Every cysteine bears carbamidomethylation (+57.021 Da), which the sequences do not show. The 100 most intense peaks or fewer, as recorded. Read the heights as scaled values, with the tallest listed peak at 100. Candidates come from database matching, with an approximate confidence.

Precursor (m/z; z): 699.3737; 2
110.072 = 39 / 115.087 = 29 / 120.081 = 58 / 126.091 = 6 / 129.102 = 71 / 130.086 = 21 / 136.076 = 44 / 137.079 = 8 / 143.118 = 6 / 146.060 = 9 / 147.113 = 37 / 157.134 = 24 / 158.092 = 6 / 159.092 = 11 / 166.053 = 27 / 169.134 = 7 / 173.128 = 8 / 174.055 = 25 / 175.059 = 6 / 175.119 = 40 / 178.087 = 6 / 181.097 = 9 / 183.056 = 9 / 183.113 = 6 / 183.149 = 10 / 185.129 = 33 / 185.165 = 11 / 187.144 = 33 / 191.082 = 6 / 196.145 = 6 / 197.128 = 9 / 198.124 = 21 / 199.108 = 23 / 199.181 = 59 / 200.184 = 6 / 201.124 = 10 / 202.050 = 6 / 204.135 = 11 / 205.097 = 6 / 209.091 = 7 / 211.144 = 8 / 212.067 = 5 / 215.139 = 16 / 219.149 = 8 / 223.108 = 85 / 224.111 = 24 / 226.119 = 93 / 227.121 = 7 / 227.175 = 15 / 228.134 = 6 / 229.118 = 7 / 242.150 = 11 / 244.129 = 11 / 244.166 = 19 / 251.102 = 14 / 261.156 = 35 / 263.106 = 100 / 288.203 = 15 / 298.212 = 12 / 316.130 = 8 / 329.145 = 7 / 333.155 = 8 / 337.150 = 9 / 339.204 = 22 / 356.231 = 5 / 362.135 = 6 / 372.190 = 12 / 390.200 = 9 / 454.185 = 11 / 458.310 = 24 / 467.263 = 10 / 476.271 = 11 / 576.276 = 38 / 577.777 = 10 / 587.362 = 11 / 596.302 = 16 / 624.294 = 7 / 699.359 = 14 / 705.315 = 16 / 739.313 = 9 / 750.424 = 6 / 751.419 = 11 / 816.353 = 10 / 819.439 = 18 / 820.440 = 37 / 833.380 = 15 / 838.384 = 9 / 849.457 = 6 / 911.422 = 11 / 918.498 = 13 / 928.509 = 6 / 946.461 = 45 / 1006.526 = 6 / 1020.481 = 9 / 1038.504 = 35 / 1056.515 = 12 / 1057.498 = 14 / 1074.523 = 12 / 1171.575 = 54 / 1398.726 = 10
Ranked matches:
1. LLPQLQEWENK [almost certain, 99%]
Modified residues: none; Elemental formula: C64H100N16O19; Theoretical neutral mass: 1396.7351 Da; Precursor mass error: -1.6 ppm; Intensity explained: 30%; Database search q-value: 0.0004; Observed mass: 1396.733 Da
Matched peaks:
* 147.11 = y1
* 261.16 = y2
* 390.20 = y3
* 576.28 = y4
* 705.32 = y5
* 833.38 = y6
* 946.46 = y7
* 1074.52 = y8
* 1171.58 = y9
* 227.18 = b2
* 129.10 = y1-H2O
* 130.09 = y1-NH3
* 244.13 = y2-NH3
* 372.19 = y3-H2O
* 816.35 = y6-NH3
* 1056.52 = y8-H2O
* 1057.50 = y8-NH3
* 577.78 = y9-NH3²⁺
* 199.18 = a2
* 339.20 = int LPQ
* 467.26 = int PQLQ
* 596.30 = int PQLQE
* 159.09 = immonium W
* 200.18 = a2 M+1

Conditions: Organisms in this study: Spodoptera frugiperda and Trichoplusia ni. Recorded for this sample: strain: Sf21; material: cells; extract: tryptic peptides, high pH reversed-phase prefractionated; method: MaxQuant Andromeda peak list, HCD FTMS. Cleavage enzyme: trypsin. These are deconvoluted peaks, so an ion of higher charge, the precursor included, can appear at its 1+ m/z.